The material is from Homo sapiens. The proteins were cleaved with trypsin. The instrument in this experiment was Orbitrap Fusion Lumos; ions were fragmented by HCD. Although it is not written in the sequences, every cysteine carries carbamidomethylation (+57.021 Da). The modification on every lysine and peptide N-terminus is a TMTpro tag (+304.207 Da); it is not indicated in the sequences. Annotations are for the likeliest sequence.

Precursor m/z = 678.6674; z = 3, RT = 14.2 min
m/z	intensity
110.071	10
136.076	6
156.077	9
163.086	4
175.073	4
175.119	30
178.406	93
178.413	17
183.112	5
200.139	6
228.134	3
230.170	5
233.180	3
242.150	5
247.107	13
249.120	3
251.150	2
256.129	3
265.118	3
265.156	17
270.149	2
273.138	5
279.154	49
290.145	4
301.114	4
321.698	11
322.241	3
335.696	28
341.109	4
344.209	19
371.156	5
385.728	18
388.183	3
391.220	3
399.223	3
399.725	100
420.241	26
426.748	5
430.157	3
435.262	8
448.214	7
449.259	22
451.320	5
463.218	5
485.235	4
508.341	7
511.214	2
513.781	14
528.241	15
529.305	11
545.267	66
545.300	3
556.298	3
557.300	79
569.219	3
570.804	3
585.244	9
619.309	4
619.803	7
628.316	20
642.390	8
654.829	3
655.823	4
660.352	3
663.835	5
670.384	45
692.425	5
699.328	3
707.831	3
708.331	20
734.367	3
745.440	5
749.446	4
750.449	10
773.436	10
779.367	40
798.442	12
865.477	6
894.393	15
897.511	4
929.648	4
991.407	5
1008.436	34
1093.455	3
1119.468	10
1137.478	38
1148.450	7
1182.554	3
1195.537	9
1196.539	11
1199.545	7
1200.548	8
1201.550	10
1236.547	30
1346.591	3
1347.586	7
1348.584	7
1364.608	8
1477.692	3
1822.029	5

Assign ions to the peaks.
y1 +R = 175.119, y2 +D = 290.145, y4 +GT = 448.214, y5 +P = 545.267, y5++ = 273.138, y6 +Y = 708.331, y7 +A = 779.367, y8 +D = 894.393, y9 +N = 1008.436, y10 +E = 1137.478, y11 +V = 1236.547, y12 +Q = 1364.608, y13 +L = 1477.692, b1 +D = 420.241, b2 +H = 557.300, b2++ = 279.154, b3 +L = 670.384, b3++ = 335.696, b4 +Q = 798.442, b4++ = 399.725, b5 +V = 897.511, b5++ = 449.259, b6++ +E = 513.781, b7++ +N = 570.804, b8++ +D = 628.316, b9++ +A = 663.835, y5-NH3 = 528.241, y9-NH3 = 991.407, y10-H2O = 1119.468, y12-H2O = 1346.591, y12-NH3 = 1347.586, b2-H2O++ = 270.149, b8-H2O++ = 619.309, b8-NH3++ = 619.803, b9-H2O++ = 654.829, a2 = 529.305, a3 = 642.390, internal QV-CO = 200.139, internal QV = 228.134, internal LQ = 242.150, internal HL = 251.150, internal PGT = 256.129, internal NDA = 301.114, internal PGTD = 371.156, internal ENDA = 430.157, Imm-H = 110.071, Imm-Y = 136.076, y12-NH3 isotope = 1348.584

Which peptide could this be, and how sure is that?
  DHLQVENDAYPGTDR, 99%

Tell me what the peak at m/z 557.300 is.
m/z 557.300: b2, the first 2 residues (DH), charge 1+.

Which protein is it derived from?
Angiogenic factor with G patch and FHA domains 1 (AGGF1, Q8N302), residues 141 to 155.